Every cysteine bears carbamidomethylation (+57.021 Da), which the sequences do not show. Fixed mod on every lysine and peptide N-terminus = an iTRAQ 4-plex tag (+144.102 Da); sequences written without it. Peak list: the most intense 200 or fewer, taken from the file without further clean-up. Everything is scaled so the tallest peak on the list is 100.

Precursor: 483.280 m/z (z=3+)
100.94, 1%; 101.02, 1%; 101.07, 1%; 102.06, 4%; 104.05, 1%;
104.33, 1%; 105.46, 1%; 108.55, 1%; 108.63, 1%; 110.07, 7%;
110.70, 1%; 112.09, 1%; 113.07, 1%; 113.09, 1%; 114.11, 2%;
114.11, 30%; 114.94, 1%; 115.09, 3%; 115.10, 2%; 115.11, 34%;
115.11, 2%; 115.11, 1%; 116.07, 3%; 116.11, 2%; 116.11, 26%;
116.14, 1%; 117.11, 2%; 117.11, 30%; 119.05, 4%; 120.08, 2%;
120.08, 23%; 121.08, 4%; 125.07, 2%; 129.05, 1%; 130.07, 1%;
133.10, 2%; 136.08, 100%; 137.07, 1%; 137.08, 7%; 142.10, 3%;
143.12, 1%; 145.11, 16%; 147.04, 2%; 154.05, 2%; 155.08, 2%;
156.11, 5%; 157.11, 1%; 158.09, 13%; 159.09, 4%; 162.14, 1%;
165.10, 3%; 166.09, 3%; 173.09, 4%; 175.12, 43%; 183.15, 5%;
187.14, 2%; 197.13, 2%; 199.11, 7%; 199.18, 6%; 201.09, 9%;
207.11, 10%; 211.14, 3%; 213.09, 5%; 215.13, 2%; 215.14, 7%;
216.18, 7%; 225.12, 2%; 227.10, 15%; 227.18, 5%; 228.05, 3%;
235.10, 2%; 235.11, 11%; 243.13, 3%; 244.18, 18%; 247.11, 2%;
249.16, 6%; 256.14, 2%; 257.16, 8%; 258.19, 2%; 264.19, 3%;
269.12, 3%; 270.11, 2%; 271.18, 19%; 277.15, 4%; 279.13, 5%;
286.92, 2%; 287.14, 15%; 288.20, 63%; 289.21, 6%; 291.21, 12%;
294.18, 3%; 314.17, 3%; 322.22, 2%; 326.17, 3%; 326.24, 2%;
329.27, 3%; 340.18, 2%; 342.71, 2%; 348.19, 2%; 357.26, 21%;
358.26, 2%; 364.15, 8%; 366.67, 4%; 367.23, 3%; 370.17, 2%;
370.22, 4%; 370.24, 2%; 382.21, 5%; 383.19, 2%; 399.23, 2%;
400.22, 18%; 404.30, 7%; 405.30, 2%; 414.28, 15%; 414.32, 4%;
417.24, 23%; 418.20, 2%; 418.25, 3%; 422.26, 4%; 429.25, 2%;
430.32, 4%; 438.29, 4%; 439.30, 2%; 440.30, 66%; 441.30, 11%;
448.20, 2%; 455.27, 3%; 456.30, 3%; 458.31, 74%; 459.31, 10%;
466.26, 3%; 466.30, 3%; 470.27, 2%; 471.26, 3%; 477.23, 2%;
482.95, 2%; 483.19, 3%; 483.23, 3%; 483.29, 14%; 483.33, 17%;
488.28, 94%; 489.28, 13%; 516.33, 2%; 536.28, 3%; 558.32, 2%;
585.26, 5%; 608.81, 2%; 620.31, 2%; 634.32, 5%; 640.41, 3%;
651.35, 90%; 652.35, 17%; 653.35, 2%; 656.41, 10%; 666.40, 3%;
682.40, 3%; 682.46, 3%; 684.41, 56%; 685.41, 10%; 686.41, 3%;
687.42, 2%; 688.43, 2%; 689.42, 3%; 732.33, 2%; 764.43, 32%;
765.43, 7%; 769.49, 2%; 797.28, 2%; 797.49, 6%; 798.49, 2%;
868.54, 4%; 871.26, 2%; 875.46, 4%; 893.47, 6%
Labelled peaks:
- 136.08: Imm-Y
- 488.28: y4+
- 651.35: y5+
- 458.31: b3+
- 440.30: b3-H2O+
- 288.20: y2+
- 684.41: b5+
- 175.12: y1+
- 115.11: reporter ion
- 764.43: y6+
- 114.11: reporter ion
- 117.11: reporter ion
- 116.11: reporter ion
- 417.24: y3+
- 357.26: b2+
- 271.18: y2-NH3+
- 400.22: y3-NH3+
- 244.18: b1+
- 652.35: y5+ isotope
- 145.11: intact tag
- 227.10: internal PE
- 158.09: y1-NH3+
- 489.28: y4+ isotope
- 235.11: internal YA
- 441.30: b3-H2O+ isotope
- 685.41: b5+ isotope
- 656.41: a5+
- 207.11: internal YA-CO
- 459.31: b3+ isotope
- 201.09: internal AE
- 364.15: internal YAE
- 216.18: a1+
- 199.11: internal TP
- 765.43: y6+ isotope
- 137.08: Imm-Y isotope
- 215.14: internal LT
- 249.16: internal LY-CO
- 797.49: b6+
- 893.47: y7+
- 289.21: y2+ isotope
- 634.32: y5-NH3+
- 102.06: Imm-E
- 875.46: y7-H2O+
- 430.32: a3+
- 173.09: internal AE-CO
- 277.15: internal LY
- 471.26: y4-NH3+
- 418.25: y3+ isotope
- 329.27: a2+
- 243.13: internal EL
- 666.40: b5-H2O+
- 686.41: b5+ 2nd isotope
- 314.17: internal AEL
- 470.27: y4-H2O+
- 798.49: b6+ isotope
- 340.18: internal PEL
- 358.26: b2+ isotope
- 117.11: reporter ion
- 653.35: y5+ 2nd isotope
- 114.11: reporter ion
- 769.49: a6+
- 115.11: reporter ion
- 116.11: reporter ion
- 477.23: internal ELYA
- 687.42: b5+ 3rd isotope
- 187.14: internal LT-CO
- 225.12: internal EL-H2O
- 115.10: reporter ion
- 399.23: y3-H2O+
- 348.19: internal LYA
- 197.13: internal LT-H2O
- 115.11: reporter ion
- 157.11: y1-H2O+
- 112.09: Imm-R-NH3
Putative peptide: VLTPELYAELR
Estimated probability: 99%
Modifications: only the fixed ones; Elemental formula: C64[13C]3H110N15[15N]O19; Matched intensity: 76%; Cleavages seen: 10 of 10; Protein match: Creatine kinase B-type (Ckb, Q04447); Taxon: Mus musculus; Stretches of unproven order: none

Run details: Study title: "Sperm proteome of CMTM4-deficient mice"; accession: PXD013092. In terms of species, the sample is from Mus musculus. Sample conditions: material: sperm; itraq mix: Cmtm4 knockout and wild type. Proteins were subjected to digestion with trypsin. Mass spectrometer used: Q Exactive.